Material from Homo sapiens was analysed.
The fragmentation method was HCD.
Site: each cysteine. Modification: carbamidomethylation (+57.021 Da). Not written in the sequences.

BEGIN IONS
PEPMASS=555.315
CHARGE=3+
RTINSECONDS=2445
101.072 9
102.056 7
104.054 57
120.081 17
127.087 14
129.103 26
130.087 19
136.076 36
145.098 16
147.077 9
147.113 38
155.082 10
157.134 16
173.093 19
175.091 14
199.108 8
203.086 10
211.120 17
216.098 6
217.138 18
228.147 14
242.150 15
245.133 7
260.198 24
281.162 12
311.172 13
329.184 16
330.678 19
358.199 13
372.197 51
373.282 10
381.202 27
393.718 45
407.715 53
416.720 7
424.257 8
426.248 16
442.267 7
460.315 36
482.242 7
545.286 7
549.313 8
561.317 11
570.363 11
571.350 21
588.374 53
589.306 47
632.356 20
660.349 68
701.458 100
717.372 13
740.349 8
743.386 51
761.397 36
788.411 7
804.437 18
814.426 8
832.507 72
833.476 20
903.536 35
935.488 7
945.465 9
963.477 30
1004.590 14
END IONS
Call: ARPTYATAMLQSLLK [0.99]
Formula: C74H126N20O21S
Calculated monoisotopic mass: 1662.9127 Da
Intensity explained: 85%
Cleavages seen: 12 of 14
Species: Homo sapiens
Marked peaks: 101.07 -> imm Q, 104.05 -> imm M, 129.10 -> y1-H2O, 130.09 -> y1-NH3, 136.08 -> imm Y, 145.10 -> internal AT-CO, 147.11 -> y1, 155.08 -> internal AT-H2O, 173.09 -> internal AT, 175.09 -> internal AM-CO, 199.11 -> internal PT, 203.09 -> internal AM, 211.12 -> b2-NH3, 216.10 -> internal QS, 217.14 -> internal ML-CO, 228.15 -> b2, 242.15 -> internal LQ, 245.13 -> internal ML, 260.20 -> y2, 311.17 -> internal LQS-H2O, 329.18 -> internal LQS, 330.68 -> b6++, 372.20 -> b7-H2O++, 373.28 -> y3, 381.20 -> b7++, 407.72 -> b8-H2O++, 416.72 -> b8++, 426.25 -> b4, 442.27 -> internal LQSL, 460.32 -> y4, 482.24 -> b9++, 549.31 -> parent-H2O+++, 561.32 -> a5, 570.36 -> y5-H2O, 571.35 -> y5-NH3, 588.37 -> y5, 589.31 -> b5, 632.36 -> a6, 660.35 -> b6, 701.46 -> y6, 743.39 -> b7-H2O, 761.40 -> b7, 814.43 -> b8-H2O, 832.51 -> y7, 903.54 -> y8, 945.47 -> b9-H2O, 963.48 -> b9, 1004.59 -> y9